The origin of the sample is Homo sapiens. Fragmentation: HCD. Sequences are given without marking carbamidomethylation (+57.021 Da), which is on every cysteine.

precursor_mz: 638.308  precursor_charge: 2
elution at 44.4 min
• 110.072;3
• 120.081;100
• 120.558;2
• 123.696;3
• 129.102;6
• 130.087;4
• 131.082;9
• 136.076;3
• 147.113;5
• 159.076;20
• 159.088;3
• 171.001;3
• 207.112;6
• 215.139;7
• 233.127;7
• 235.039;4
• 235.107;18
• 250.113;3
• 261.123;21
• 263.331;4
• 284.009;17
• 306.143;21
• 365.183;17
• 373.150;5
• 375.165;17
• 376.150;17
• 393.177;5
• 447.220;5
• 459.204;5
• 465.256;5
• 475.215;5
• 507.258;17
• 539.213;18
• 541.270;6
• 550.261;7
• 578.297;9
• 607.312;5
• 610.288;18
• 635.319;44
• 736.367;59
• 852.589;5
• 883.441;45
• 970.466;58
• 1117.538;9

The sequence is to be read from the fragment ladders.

Neutral precursor mass: 1274.601 Da, from m/z 638.308 at charge 2+.

y ions read from the C-terminal end; the starting point is water plus a proton (19.018):
y1 147.113: +128.095 = K
y3 365.183: +218.070 = perhaps A + M(+15.99), or M + S (order unknown)
y5 507.258: +142.075 = possibly A + A
y6 578.297: +71.039 = A
y7 635.319: +57.022 = G
y8 736.367: +101.048 = T
y9 883.441: +147.074 = F
y10 970.466: +87.025 = S
y11 1117.538: +147.072 = F
MH+ - last y ion: 158.07 = perhaps A + S, or G + T (order unknown)

The b ladder begins at 1.007 (a proton) and is read from the N-terminus:
b2 159.076: +158.069 = perhaps A + S, or G + T (order unknown)
b3 306.143: +147.067 = F
b4 393.177: +87.034 = S

Putting the steps together: {158.069}FSFTGA{142.075}{218.070}K. This is not a full sequence.

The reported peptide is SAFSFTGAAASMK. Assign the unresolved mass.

SA weighs 158.069, for the gap of 158.069.
AA weighs 142.074, for the gap of 142.075.
SM weighs 218.073, for the gap of 218.070.
Its calculated mass is 1274.597 Da, and the precursor gives 1274.601.

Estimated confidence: confident, 99%
Labelled peaks: 120.081 immonium F | 129.102 y1-H2O | 130.087 y1-NH3 | 131.082 a2 | 147.113 y1 | 159.076 b2 | 207.112 int. FS-CO | 235.107 int. FS | 261.123 y2-NH3 | 306.143 b3 | 365.183 y3 | 375.165 b4-H2O | 393.177 b4 | 507.258 y5 | 550.261 y11-H2O 2+ | 578.297 y6 | 635.319 y7 | 736.367 y8 | 883.441 y9 | 970.466 y10 | 1117.538 y11